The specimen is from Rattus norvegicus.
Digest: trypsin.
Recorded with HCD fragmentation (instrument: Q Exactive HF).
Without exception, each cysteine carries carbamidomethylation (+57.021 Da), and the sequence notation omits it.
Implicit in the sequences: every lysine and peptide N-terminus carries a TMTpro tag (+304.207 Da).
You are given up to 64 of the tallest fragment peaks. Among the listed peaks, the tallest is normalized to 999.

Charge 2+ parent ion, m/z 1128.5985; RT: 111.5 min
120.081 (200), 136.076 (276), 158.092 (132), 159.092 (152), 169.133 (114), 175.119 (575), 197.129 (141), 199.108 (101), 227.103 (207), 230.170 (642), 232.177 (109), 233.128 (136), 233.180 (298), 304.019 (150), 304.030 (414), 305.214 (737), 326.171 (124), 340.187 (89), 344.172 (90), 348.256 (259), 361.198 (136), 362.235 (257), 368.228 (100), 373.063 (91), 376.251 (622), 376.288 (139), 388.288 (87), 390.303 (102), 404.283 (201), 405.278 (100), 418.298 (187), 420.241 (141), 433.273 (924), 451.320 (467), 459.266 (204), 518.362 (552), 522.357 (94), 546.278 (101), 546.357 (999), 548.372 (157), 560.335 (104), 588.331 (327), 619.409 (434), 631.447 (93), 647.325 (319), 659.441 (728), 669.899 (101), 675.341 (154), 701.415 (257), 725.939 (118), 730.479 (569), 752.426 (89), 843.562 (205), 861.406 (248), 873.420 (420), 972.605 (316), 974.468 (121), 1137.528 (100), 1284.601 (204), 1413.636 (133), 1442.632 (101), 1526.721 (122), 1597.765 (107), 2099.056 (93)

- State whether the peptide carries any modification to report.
  No, none to report.

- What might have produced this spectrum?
  AGLLALEFYTPETANWR, high, 99%

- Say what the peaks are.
  175.119 -> y1 | 361.198 -> y2 | 546.278 -> y4 | 647.325 -> y5 | 873.420 -> y7 | 974.468 -> y8 | 1137.528 -> y9 | 1284.601 -> y10 | 1413.636 -> y11 | 1526.721 -> y12 | 1597.765 -> y13 | 376.251 -> b1 | 433.273 -> b2 | 546.357 -> b3 | 659.441 -> b4 | 730.479 -> b5 | 843.562 -> b6 | 972.605 -> b7 | 158.092 -> y1-NH3 | 344.172 -> y2-NH3 | 348.256 -> a1 | 405.278 -> a2 | 518.362 -> a3 | 631.447 -> a4 | 199.108 -> internal TP | 227.103 -> internal PE | 120.081 -> imm. F | 136.076 -> imm. Y | 159.092 -> imm. W | 305.214 -> cleaved tag

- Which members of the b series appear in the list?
  b1, b2, b3, b4, b5, b6 and b7.

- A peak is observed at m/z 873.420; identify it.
  mz=873.420; ion=y7; description=the last 7 residues (PETANWR), charge 1+

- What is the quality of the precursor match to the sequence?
  By calculation the m/z is 1128.6028, which means an error of -3.8 ppm.

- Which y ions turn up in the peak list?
  y1, y2, y4, y5, y7, y8, y9, y10, y11, y12 and y13.